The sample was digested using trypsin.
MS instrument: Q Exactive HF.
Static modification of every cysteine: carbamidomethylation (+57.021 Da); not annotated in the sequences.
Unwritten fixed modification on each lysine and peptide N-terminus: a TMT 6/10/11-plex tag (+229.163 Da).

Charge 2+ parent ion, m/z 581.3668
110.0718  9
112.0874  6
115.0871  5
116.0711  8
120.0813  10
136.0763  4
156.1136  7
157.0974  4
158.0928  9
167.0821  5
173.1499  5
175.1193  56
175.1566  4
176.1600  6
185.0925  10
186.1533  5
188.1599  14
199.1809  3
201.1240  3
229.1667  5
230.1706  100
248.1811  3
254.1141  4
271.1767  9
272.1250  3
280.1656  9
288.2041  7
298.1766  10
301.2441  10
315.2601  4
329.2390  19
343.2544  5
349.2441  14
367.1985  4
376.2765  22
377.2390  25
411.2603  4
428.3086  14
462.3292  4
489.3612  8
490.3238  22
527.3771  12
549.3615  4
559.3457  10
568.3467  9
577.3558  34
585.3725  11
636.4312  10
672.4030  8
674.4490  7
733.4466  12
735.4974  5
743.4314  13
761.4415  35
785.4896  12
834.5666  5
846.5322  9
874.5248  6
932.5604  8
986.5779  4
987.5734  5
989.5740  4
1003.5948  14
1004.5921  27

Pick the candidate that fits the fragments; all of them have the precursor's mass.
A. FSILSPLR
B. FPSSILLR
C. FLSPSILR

FLSPSILR (C). The b and y ions that match come to 7 for A, 6 for B and 10 for C.

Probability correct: 99%
Fragment annotation:
112.0874  imm(R-NH3)
120.0813  imm(F)
157.0974  int SP-CO
158.0928  y1-NH3
167.0821  int SP-H2O
175.1193  y1
185.0925  int SP
201.1240  int LS
230.1706  tag ion
254.1141  int SPS-H2O
271.1767  y2-NH3
272.1250  int SPS
280.1656  int LSP-H2O
288.2041  y2
298.1766  int LSP
349.2441  a1
377.2390  b1
411.2603  int PSIL
462.3292  a2
490.3238  b2
549.3615  a3
559.3457  b3-H2O
568.3467  y5-NH3
577.3558  b3
585.3725  y5
672.4030  y6
733.4466  a5
743.4314  b5-H2O
761.4415  b5
785.4896  y7
846.5322  a6
874.5248  b6